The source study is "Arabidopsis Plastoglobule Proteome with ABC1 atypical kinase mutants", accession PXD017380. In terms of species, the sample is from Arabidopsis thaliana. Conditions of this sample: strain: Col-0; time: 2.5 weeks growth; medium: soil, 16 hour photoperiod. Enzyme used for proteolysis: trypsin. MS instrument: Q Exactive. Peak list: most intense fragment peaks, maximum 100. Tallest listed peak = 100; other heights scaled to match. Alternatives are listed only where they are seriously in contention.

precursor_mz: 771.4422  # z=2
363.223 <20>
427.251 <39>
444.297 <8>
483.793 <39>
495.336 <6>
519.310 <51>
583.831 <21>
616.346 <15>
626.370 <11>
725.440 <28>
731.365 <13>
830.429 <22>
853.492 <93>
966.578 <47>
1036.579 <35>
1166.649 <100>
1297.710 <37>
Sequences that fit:
#1 KGAALNAVQIAEMLL (prob. 99%)
Modifications: none | Precursor error: +3.3 ppm | Backbone bonds with an ion: 7 of 14 | Neutral mass: 1540.870 Da | Stretches of unproven order: K1-A7
Labelled peaks: 626.370 -> b7, 725.440 -> b8, 363.223 -> b8^2, 853.492 -> b9, 427.251 -> b9^2, 966.578 -> b10, 483.793 -> b10^2, 519.310 -> b11^2, 1166.649 -> b12, 583.831 -> b12^2, 1297.710 -> b13